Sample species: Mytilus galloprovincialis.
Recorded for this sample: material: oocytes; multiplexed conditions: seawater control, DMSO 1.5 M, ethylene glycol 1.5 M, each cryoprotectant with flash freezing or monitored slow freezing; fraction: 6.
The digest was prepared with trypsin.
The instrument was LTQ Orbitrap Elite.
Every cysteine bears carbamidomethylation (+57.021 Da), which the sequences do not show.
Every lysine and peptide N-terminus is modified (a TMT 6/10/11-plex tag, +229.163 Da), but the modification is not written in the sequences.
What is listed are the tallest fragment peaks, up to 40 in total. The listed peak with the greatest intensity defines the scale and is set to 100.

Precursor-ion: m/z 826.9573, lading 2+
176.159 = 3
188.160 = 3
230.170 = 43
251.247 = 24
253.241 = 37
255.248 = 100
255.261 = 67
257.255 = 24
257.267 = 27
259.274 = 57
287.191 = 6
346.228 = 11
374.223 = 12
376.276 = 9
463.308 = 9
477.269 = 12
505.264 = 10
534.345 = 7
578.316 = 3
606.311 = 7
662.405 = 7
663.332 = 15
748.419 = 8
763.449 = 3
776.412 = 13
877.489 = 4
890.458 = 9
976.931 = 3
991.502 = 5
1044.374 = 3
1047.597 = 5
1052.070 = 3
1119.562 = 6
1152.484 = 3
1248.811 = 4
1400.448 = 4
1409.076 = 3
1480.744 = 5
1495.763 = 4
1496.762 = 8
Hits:
  GSMTGLNTQASK (0.99)
Modified residues: only the fixed ones | Elemental formula: C63[13C]8H123N17[15N]2O23S | Matched intensity: 35% | Backbone bonds with an ion: 11 of 11 | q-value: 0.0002 | Taxon: Mytilus galloprovincialis | Residues the ladder does not order: none
Matched peaks: 230.170 (tag ion); 663.332 (b5); 776.412 (b6); 374.223 (b2); 477.269 (a3); 346.228 (a2); 505.264 (b3); 376.276 (y1); 890.458 (b7); 463.308 (y2); 748.419 (a6); 534.345 (y3); 606.311 (b4); 662.405 (y4); 287.191 (b1); 1119.562 (b9); 1047.597 (y8); 991.502 (b8); 877.489 (y6); 763.449 (y5); 578.316 (a4)